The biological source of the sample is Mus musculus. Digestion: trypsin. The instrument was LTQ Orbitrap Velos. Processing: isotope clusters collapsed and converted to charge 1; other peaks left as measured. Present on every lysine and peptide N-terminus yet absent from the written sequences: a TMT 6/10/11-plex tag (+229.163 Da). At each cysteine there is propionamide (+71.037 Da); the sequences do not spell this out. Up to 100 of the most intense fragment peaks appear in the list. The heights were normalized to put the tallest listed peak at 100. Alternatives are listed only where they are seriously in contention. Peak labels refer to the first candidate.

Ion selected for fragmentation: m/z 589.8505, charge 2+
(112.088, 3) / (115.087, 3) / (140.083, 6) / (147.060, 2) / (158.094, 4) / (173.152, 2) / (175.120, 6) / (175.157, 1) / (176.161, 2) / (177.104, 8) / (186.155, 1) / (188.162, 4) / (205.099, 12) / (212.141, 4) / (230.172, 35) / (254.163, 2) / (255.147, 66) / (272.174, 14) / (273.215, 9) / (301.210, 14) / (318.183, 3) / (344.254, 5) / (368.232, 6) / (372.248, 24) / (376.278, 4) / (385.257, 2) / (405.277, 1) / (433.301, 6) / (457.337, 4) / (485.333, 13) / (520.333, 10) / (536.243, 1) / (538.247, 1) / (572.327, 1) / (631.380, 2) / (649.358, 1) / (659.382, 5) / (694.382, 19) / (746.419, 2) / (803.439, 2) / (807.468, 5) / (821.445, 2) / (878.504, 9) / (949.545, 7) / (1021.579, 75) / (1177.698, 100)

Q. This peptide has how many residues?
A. Residues: 7.

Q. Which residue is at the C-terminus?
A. It is lysine (K).

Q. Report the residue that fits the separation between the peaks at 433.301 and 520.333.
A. A gap of 87.032 fits serine (S), residue mass 87.032.

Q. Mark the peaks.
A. y1 376.278, y2 433.301, y3 520.333, y4 694.382, y5 807.468, y6 878.504, b1 301.210, b2 372.248, b3 485.333, b4 659.382, b5 746.419, b6 803.439, a1 273.215, a2 344.254, a3 457.337, tag ion 230.172

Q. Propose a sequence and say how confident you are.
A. AAICSGK (very strong, 99%)

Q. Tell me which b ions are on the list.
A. b1, b2, b3, b4, b5 and b6.

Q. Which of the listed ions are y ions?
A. y1, y2, y3, y4, y5 and y6.

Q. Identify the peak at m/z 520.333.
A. Ion: y3. m/z: 520.333. Corresponds to the last 3 residues (SGK), charge 1+.

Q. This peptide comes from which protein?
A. Glyceraldehyde-3-phosphate dehydrogenase (Gapdh, P16858), residues 19 to 25; number of other genes with the same peptide: 1.